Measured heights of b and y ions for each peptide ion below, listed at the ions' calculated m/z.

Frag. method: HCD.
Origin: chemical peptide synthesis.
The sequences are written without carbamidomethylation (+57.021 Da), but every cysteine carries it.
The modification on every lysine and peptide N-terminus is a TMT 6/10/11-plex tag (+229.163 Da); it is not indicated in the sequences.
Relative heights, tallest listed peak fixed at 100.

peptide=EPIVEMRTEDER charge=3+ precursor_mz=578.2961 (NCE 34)
BEGIN PEAKS
175.119 -- 16 "y1"
304.162 -- 100 "y2"
359.213 -- 16 "b1"
419.188 -- 2 "y3"
456.266 -- 3 "b2"
468.714 -- 28 "y7 2+"
542.805 -- 3 "b7 2+"
569.350 -- 10 "b3"
649.279 -- 3 "y5"
657.850 -- 3 "b9 2+"
668.418 -- 5 "b4"
687.838 -- 7 "y11 2+"
715.363 -- 77 "b10 2+"
779.885 -- 5 "b11 2+"
797.461 -- 9 "b5"
END PEAKS

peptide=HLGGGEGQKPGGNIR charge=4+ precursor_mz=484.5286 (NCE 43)
BEGIN PEAKS
175.119 -- 14 "y1"
184.118 -- 10 "b1 2+"
240.660 -- 4 "b2 2+"
269.171 -- 10 "b3 2+"
288.203 -- 3 "y2"
297.682 -- 11 "b4 2+"
307.174 -- 5 "y6 2+"
326.192 -- 11 "b5 2+"
367.229 -- 100 "b1"
390.714 -- 6 "b6 2+"
419.224 -- 3 "b7 2+"
459.267 -- 3 "y4"
480.313 -- 10 "b2"
485.803 -- 11 "y7 2+"
516.289 -- 17 "y5"
537.335 -- 6 "b3"
549.833 -- 2 "y8 2+"
578.343 -- 10 "y9 2+"
594.356 -- 6 "b4"
613.342 -- 39 "y6"
642.865 -- 1 "y10 2+"
651.378 -- 8 "b5"
671.375 -- 1 "y11 2+"
699.886 -- 3 "y12 2+"
728.397 -- 3 "y13 2+"
780.420 -- 2 "b6"
837.442 -- 2 "b7"
END PEAKS

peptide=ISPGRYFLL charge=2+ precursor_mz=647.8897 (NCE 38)
BEGIN PEAKS
132.102 -- 8 "y1"
245.186 -- 30 "y2"
343.254 -- 94 "b1"
370.734 -- 72 "b5 2+"
392.254 -- 2 "y3"
430.286 -- 85 "b2"
452.266 -- 19 "b6 2+"
525.800 -- 46 "b7 2+"
582.342 -- 52 "b8 2+"
584.361 -- 17 "b4"
711.419 -- 3 "y5"
768.440 -- 4 "y6"
865.493 -- 47 "y7"
952.525 -- 100 "y8"
1050.593 -- 3 "b7"
END PEAKS

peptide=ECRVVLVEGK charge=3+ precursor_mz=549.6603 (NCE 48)
BEGIN PEAKS
338.176 -- 81 "b3 2+"
359.213 -- 57 "b1"
376.276 -- 72 "y1"
387.710 -- 22 "b4 2+"
433.297 -- 100 "y2"
437.244 -- 39 "b5 2+"
493.786 -- 23 "b6 2+"
519.243 -- 30 "b2"
543.321 -- 10 "b7 2+"
562.340 -- 71 "y3"
644.884 -- 6 "y9 2+"
661.408 -- 44 "y4"
675.345 -- 9 "b3"
774.492 -- 21 "y5"
986.565 -- 9 "b6"
END PEAKS

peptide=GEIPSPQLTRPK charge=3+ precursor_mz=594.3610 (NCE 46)
BEGIN PEAKS
237.168 -- 2 "y2 2+"
287.192 -- 14 "b1"
365.742 -- 2 "y4 2+"
376.276 -- 17 "y1"
416.234 -- 100 "b2"
473.328 -- 72 "y2"
486.314 -- 1 "y6 2+"
529.318 -- 66 "b3"
534.840 -- 13 "y7 2+"
578.356 -- 5 "y8 2+"
626.371 -- 9 "b4"
626.882 -- 16 "y9 2+"
629.430 -- 2 "y3"
654.877 -- 1 "b10 2+"
713.403 -- 38 "b5"
843.561 -- 3 "y5"
938.514 -- 7 "b7"
971.620 -- 2 "y6"
1068.673 -- 12 "y7"
1152.646 -- 1 "b9"
1155.705 -- 7 "y8"
1252.757 -- 30 "y9"
END PEAKS

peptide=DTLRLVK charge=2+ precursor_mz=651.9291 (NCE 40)
BEGIN PEAKS
345.197 -- 26 "b1"
358.219 -- 5 "b4 2+"
372.768 -- 4 "y4 2+"
376.276 -- 66 "y1"
414.761 -- 1 "b5 2+"
429.310 -- 8 "y5 2+"
446.245 -- 13 "b2"
464.295 -- 2 "b6 2+"
475.344 -- 20 "y2"
479.834 -- 100 "y6 2+"
559.329 -- 10 "b3"
588.428 -- 28 "y3"
715.430 -- 16 "b4"
744.529 -- 3 "y4"
828.514 -- 6 "b5"
857.613 -- 3 "y5"
927.582 -- 8 "b6"
958.661 -- 16 "y6"
END PEAKS

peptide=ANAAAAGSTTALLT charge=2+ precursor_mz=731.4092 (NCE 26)
BEGIN PEAKS
233.150 -- 33 "y2"
557.324 -- 33 "b4"
628.362 -- 67 "b5"
699.399 -- 100 "b6"
756.420 -- 50 "b7"
843.452 -- 50 "b8"
944.500 -- 33 "b9"
1045.548 -- 33 "b10"
1116.585 -- 100 "b11"
1229.669 -- 100 "b12"
END PEAKS

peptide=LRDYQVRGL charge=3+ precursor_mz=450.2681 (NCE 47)
BEGIN PEAKS
132.102 -- 30 "y1"
189.123 -- 15 "y2"
250.181 -- 23 "b2 2+"
307.695 -- 100 "b3 2+"
343.254 -- 56 "b1"
345.224 -- 22 "y3"
389.226 -- 18 "b4 2+"
444.293 -- 39 "y4"
453.256 -- 48 "b5 2+"
499.355 -- 5 "b2"
502.790 -- 9 "b6 2+"
503.775 -- 7 "y8 2+"
572.352 -- 30 "y5"
614.382 -- 9 "b3"
735.415 -- 28 "y6"
777.446 -- 9 "b4"
850.442 -- 12 "y7"
905.504 -- 6 "b5"
END PEAKS

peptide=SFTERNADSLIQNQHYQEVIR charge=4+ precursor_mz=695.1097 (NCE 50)
BEGIN PEAKS
175.119 -- 55 "y1"
288.203 -- 9 "y2"
317.202 -- 16 "b1"
387.271 -- 15 "y3"
425.735 -- 9 "b5 2+"
464.271 -- 14 "b2"
482.756 -- 6 "b6 2+"
516.314 -- 12 "y4"
518.275 -- 6 "b7 2+"
565.318 -- 14 "b3"
575.788 -- 100 "b8 2+"
605.311 -- 18 "y15 3+"
619.304 -- 41 "b9 2+"
644.373 -- 18 "y5"
675.846 -- 21 "b10 2+"
694.361 -- 15 "b4"
695.359 -- 6 "y17 3+"
732.388 -- 8 "b11 2+"
796.418 -- 4 "b12 2+"
807.436 -- 30 "y6"
850.462 -- 4 "b5"
853.439 -- 4 "b13 2+"
944.495 -- 10 "y7"
1072.553 -- 2 "y8"
1150.569 -- 14 "b8"
1186.596 -- 1 "y9"
1237.601 -- 5 "b9"
1350.685 -- 4 "b10"
END PEAKS

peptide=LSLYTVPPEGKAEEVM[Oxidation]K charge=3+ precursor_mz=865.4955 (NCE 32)
BEGIN PEAKS
343.254 -- 44 "b1"
376.276 -- 24 "y1"
430.286 -- 61 "b2"
523.311 -- 3 "y2"
543.370 -- 56 "b3"
622.380 -- 3 "y3"
683.394 -- 3 "y8 2+"
706.434 -- 63 "b4"
751.422 -- 3 "y4"
796.442 -- 5 "y10 2+"
807.481 -- 100 "b5"
822.492 -- 6 "b11 2+"
844.968 -- 15 "y11 2+"
858.011 -- 3 "b12 2+"
906.550 -- 53 "b6"
922.532 -- 7 "b13 2+"
945.026 -- 1 "y13 2+"
951.502 -- 2 "y6"
987.053 -- 7 "b14 2+"
1026.558 -- 2 "y14 2+"
1036.588 -- 3 "b15 2+"
1126.616 -- 2 "y16 2+"
1229.698 -- 2 "b9"
1688.929 -- 5 "y11"
END PEAKS

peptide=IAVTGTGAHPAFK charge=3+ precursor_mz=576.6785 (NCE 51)
BEGIN PEAKS
343.254 -- 54 "b1"
376.276 -- 40 "y1"
414.291 -- 100 "b2"
513.360 -- 61 "b3"
523.344 -- 36 "y2"
594.381 -- 31 "y3"
614.407 -- 22 "b4"
671.429 -- 21 "b5"
691.434 -- 24 "y4"
772.477 -- 14 "b6"
828.493 -- 2 "y5"
829.498 -- 22 "b7"
900.535 -- 5 "b8"
END PEAKS